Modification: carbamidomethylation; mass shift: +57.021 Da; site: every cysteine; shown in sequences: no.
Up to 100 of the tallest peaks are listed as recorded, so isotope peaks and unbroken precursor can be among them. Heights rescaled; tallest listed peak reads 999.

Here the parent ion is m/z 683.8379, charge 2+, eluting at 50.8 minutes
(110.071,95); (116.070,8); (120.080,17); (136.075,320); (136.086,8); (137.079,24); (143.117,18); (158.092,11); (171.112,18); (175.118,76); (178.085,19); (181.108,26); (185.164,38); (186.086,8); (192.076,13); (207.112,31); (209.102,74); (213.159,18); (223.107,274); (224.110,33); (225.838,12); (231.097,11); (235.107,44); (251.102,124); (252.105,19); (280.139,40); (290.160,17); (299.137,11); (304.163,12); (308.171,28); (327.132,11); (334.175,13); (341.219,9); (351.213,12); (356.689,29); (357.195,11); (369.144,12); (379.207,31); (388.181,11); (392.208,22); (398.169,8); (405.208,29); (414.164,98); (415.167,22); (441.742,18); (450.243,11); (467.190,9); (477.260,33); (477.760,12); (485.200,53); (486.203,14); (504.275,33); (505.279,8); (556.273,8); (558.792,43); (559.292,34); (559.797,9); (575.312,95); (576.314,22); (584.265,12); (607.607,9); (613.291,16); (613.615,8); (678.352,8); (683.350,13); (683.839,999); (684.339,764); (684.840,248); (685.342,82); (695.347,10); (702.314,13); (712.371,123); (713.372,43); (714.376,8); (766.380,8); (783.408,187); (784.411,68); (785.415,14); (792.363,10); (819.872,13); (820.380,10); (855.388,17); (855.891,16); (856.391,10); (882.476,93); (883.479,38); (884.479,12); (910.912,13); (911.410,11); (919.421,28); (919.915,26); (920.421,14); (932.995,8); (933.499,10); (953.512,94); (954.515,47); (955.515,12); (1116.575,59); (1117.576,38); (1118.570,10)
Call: SYYAVAHAVTER (prob. 0.99)
Modified residues: none; Chemical formula: C61H91N17O19; Calculated mass: 1365.6677 Da; Precursor error: -4.7 ppm; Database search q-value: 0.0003; Organism: Homo sapiens; Neutral mass: 1365.661 Da; Cleavage: one end was not made by the enzyme
Fragment matches: H immonium = 110.071, Y immonium = 136.075, Y immonium isotope = 137.079, internal AV-CO = 143.117, y1-NH3 = 158.092, internal AV = 171.112, y1 = 175.118, internal AH-CO = 181.108, internal YA-CO = 207.112, internal AH = 209.102, a2 = 223.107, a2 isotope = 224.110, internal TE = 231.097, internal YA = 235.107, b2 = 251.102, b2 isotope = 252.105, internal AHA = 280.139, internal YY-CO = 299.137, y2 = 304.163, internal VAH = 308.171, internal YY = 327.132, internal YAV = 334.175, y6(2+) = 356.689, internal AVAH = 379.207, y3-NH3 = 388.181, y7(2+) = 392.208, internal YYA = 398.169, y3 = 405.208, b3 = 414.164, b3 isotope = 415.167, y8(2+) = 441.742, b4-H2O = 467.190, y9(2+) = 477.260, y9(2+) isotope = 477.760, b4 = 485.200, b4 isotope = 486.203, y4 = 504.275, y4 isotope = 505.279, a5 = 556.273, y10(2+) = 558.792, y10(2+) isotope = 559.292, y10(2+) 2nd isotope = 559.797, y5 = 575.312, y5 isotope = 576.314, b5 = 584.265, prec(2+) = 683.839, prec(2+) isotope = 684.339, prec(2+) 2nd isotope = 684.840, prec(2+) 3rd isotope = 685.342, y6-NH3 = 695.347, y6 = 712.371, y6 isotope = 713.372, y6 2nd isotope = 714.376, y7-NH3 = 766.380, y7 = 783.408, y7 isotope = 784.411, y7 2nd isotope = 785.415, b7 = 792.363, y8 = 882.476, y8 isotope = 883.479, y8 2nd isotope = 884.479, y9 = 953.512, y9 isotope = 954.515, y9 2nd isotope = 955.515, y10 = 1116.575, y10 isotope = 1117.576, y10 2nd isotope = 1118.570

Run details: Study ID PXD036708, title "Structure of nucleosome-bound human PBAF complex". Species of origin: Homo sapiens. The sample: strain: Expi293F; material: purified recombinant PBAF complex bound to acetylated nucleosome; treatment: DSS cross-linking with ADP-BeF3. The sample was digested using trypsin. These are HCD spectra acquired on Q Exactive.